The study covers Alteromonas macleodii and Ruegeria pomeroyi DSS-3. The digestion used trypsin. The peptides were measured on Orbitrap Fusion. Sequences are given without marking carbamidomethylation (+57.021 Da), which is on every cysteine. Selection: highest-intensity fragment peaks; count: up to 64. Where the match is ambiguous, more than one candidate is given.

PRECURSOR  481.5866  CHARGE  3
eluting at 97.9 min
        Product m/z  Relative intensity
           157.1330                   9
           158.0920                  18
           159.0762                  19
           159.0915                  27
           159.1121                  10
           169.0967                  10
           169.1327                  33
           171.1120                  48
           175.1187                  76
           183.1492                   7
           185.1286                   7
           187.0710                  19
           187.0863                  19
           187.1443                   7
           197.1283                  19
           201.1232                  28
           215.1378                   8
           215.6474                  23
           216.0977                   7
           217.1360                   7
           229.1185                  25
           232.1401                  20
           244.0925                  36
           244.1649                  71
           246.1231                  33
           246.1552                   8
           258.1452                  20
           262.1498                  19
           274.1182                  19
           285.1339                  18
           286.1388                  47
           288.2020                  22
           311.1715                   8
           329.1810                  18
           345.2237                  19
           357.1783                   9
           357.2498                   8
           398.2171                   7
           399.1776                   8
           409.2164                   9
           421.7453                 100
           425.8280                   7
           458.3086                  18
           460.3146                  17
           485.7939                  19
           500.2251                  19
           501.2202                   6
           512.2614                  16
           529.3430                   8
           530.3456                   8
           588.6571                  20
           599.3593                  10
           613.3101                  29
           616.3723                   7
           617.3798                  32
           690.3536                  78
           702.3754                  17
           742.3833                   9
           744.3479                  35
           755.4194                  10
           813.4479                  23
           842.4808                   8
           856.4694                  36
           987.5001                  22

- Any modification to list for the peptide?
  None to report.

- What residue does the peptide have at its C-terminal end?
  Lysine (K).

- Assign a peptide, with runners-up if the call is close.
  VADGLMTNFHLPK
Reliability: near certain, 99%
Other possibilities: none

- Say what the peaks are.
  - y2, 244.1649
- y3, 357.2498
- y6, 755.4194
- y7, 856.4694
- y8, 987.5001
- b2, 171.1120
- b3, 286.1388
- a3, 258.1452

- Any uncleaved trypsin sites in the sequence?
  There are none.

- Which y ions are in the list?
  y2, y3, y6, y7 and y8.

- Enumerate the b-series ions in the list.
  b2 and b3.

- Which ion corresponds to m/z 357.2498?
  m/z 357.2498 is assigned as y3, that is, the last 3 residues (LPK), charge 1+.